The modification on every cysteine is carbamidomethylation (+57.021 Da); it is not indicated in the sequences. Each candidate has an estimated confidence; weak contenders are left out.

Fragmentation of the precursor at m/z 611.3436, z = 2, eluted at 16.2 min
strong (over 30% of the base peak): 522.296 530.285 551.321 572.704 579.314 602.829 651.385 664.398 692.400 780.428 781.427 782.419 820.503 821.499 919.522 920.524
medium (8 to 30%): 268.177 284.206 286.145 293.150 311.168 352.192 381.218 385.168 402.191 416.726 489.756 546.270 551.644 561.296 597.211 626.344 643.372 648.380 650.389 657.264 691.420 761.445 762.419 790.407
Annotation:
311.17: b_4-18
352.19: internal-TLH
385.17: y_4-17
402.19: y_4
530.29: y_5
551.32: a_6
561.30: b_6-18
579.31: b_6
602.83: parent-17(2+)
626.34: y_6-17
643.37: y_6
692.40: b_7
762.42: y_7-18
780.43: y_7
820.50: b_8
First choice: GIGTLHLKPTAN 0.85; something unlisted 0.15
Modified residues: none | Elemental formula: C54H92N16O16 | Precursor error: -12.3 ppm | Share of listed intensity explained: 45% | Cleavages seen: 4 of 11 | Precursor neutral mass: 1220.673 Da | Order not shown by the fragments: G1-L5, P9-N12

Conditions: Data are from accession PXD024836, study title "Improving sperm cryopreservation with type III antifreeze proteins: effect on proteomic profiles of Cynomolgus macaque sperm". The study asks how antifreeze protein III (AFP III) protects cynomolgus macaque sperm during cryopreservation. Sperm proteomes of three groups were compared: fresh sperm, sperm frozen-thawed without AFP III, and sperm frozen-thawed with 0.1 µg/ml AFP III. Sample conditions: organism: Macaca fascicularis; material: sperm. The proteins underwent trypsin digestion. Instrument for these spectra: timsTOF Pro.